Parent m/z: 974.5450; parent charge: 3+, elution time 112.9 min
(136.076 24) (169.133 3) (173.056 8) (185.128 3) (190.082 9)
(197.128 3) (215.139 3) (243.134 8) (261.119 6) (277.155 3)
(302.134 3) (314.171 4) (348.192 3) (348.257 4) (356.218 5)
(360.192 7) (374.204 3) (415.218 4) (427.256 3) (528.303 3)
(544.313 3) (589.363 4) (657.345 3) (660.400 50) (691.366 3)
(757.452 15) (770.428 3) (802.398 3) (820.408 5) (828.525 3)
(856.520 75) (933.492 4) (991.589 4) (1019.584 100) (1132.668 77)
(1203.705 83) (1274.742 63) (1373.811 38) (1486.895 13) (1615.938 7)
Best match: [+304.2071]-VGAGAPVYLAAVLEYLTAEILELAGN
P(correct): 0.99
Competing matches: nothing close
Modifications: a TMTpro tag on the N-terminus
Mass error: +0.3 ppm
Explained intensity: 96%
Cleavages seen: 14 of 25
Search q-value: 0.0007
Precursor neutral mass: 2920.613 Da
Termini: one end was not made by the enzyme
Annotation:
(136.076 24)[imm(Y)] (169.133 3)[int(PV-CO)] (173.056 8)[y2-NH3] (185.128 3)[int(LA)] (190.082 9)[y2]
(197.128 3)[int(PV)] (215.139 3)[int(LT)] (243.134 8)[int(LE)] (261.119 6)[y3] (277.155 3)[int(YL)]
(302.134 3)[int(TAE)] (314.171 4)[int(AEI)] (348.192 3)[int(YLA)] (348.257 4)[n/a] (356.218 5)[int(EIL)]
(360.192 7)[int(PVY)] (374.204 3)[y4] (415.218 4)[int(LTAE)] (427.256 3)[int(AEIL)] (528.303 3)[n/a]
(544.313 3)[int(PVYLA)] (589.363 4)[b4] (657.345 3)[n/a] (660.400 50)[b5] (691.366 3)[n/a]
(757.452 15)[b6] (770.428 3)[n/a] (802.398 3)[n/a] (820.408 5)[n/a] (828.525 3)[a7]
(856.520 75)[b7] (933.492 4)[n/a] (991.589 4)[a8] (1019.584 100)[b8] (1132.668 77)[b9]
(1203.705 83)[b10] (1274.742 63)[b11] (1373.811 38)[b12] (1486.895 13)[b13] (1615.938 7)[b14]

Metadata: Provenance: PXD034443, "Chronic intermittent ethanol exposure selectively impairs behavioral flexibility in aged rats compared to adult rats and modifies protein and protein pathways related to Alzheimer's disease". Material from Rattus norvegicus was analysed. Sample conditions: material: hippocampus; time: aged (70 weeks old at start); tmt mix: ethanol gavage and water gavage rats; fraction: 2. The peptides result from digestion with trypsin. Data were collected on Q Exactive HF.